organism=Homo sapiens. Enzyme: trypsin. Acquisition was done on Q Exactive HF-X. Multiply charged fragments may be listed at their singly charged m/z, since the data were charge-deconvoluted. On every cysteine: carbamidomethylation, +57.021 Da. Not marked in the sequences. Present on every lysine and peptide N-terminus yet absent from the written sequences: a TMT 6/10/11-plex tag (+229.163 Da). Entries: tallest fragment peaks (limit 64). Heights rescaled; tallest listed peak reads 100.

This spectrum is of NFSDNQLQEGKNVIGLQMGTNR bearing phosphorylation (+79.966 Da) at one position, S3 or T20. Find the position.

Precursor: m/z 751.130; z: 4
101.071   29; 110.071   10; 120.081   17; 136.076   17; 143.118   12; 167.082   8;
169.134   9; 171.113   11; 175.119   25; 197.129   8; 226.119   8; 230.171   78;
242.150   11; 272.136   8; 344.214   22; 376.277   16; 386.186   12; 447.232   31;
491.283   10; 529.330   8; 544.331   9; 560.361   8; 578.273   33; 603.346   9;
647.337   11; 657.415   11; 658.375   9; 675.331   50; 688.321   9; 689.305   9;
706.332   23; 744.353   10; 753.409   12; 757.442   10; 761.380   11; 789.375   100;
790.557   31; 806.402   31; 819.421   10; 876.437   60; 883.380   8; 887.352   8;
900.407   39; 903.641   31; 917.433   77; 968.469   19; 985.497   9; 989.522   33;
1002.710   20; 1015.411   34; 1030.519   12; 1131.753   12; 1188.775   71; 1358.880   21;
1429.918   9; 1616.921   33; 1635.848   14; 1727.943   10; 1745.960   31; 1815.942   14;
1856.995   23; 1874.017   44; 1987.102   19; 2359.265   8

The observation of y8 at 876.437, b6 at 1015.411 and y15 at 1874.017 is consistent with S3 and inconsistent with T20. The site is S3: NFS[Phospho]DNQLQEGKNVIGLQMGTNR.

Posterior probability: 99%
Peak annotations:
101.07	imm(Q)
120.08	imm(F)
143.12	int IG-CO
171.11	int IG
175.12	y1
230.17	tag ion
242.15	int QL
272.14	y2-NH3
344.21	b1
447.23	y4
491.28	b2
529.33	int GKN
544.33	int EGK
578.27	y5
658.38	int EGKN
675.33	b4-H3PO4
688.32	y6-H2O
689.31	y6-NH3
706.33	y6
789.38	b5-H3PO4
819.42	y7
876.44	y8
887.35	b5
917.43	b6-H3PO4
989.52	y9
1015.41	b6
1030.52	b7-H3PO4
1616.92	y13
1727.94	y14-H2O
1745.96	y14
1815.94	b12-H3PO4
1857.00	y15-NH3
1874.02	y15
1987.10	y16